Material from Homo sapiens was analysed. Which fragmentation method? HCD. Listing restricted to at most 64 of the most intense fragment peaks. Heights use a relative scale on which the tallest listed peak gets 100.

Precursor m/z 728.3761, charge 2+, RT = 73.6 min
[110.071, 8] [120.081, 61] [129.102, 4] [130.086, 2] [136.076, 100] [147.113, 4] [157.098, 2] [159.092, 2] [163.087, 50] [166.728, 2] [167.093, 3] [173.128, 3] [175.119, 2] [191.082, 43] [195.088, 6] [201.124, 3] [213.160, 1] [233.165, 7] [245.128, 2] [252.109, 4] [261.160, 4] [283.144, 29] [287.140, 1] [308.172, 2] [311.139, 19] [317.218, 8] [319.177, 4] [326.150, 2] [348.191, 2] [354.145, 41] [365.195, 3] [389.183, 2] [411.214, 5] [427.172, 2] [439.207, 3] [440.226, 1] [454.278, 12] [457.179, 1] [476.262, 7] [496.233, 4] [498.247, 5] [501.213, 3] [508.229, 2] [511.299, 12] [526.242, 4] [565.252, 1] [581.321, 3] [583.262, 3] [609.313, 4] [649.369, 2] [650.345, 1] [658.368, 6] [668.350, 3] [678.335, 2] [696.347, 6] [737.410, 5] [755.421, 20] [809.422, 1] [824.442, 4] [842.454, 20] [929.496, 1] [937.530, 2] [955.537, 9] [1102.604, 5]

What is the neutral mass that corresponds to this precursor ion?
1454.738 Da, obtained as 2 × (m/z − 1.00728).

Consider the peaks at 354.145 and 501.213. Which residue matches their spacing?
Subtraction gives 147.068, which matches the residue mass of phenylalanine (F) (147.068).

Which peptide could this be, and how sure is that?
(carb)-FYFISPFGHGLK
P(correct): 99%

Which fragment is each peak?
- 110.07: Imm-H
- 120.08: Imm-F
- 129.10: y(1)-H2O
- 130.09: y(1)-NH3
- 136.08: Imm-Y
- 147.11: y(1)
- 163.09: a(1)
- 167.09: internal-GH-CO
- 173.13: internal-IS-CO
- 191.08: b(1)
- 195.09: internal-GH
- 201.12: internal-IS
- 233.17: internal-FI-CO
- 245.13: internal-PF
- 252.11: internal-GHG
- 261.16: internal-FI
- 283.14: internal-YF-CO
- 308.17: internal-HGL
- 311.14: internal-YF
- 317.22: y(3)
- 326.15: a(2)
- 348.19: internal-FIS
- 354.15: b(2)
- 365.20: internal-GHGL
- 389.18: internal-SPFG
- 439.21: internal-PFGH
- 454.28: y(4)
- 496.23: internal-PFGHG
- 501.21: b(3)
- 511.30: y(5)
- 609.31: internal-PFGHGL
- 658.37: y(6)
- 755.42: y(7)
- 824.44: y(8)-H2O
- 842.45: y(8)
- 937.53: y(9)-H2O
- 955.54: y(9)
- 1102.60: y(10)

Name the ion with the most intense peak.
It is Imm-Y at m/z 136.076: the immonium ion of tyrosine.

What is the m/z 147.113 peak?
m/z 147.113 = y(1); the last residue (K), charge 1+.

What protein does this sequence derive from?
Septin-2 (SEPTIN2, Q15019), residues 150 to 161.